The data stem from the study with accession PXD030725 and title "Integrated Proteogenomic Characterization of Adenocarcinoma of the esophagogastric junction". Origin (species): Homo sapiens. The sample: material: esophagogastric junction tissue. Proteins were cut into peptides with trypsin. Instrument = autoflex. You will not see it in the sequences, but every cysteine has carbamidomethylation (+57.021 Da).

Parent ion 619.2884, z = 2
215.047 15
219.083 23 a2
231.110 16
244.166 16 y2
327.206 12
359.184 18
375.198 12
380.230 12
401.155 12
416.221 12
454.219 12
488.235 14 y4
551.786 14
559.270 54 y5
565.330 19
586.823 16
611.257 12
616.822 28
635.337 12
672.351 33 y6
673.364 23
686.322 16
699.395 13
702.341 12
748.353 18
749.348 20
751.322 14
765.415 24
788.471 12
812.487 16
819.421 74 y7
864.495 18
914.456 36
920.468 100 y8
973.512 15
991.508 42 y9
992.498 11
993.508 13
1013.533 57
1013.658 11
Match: DMATFLAEDPK
Chance of being right: 99%
Chemical formula: C54H84N12O19S; Share of listed intensity explained: 39%; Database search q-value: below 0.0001; From protein: DNA dC->dU-editing enzyme APOBEC-3G (APOBEC3G, Q9HC16); Protein positions: 103-113; Organism: Homo sapiens; Neutral mass: 1236.562 Da; Stretches of unproven order: D1-M2, E8-D9, P10-K11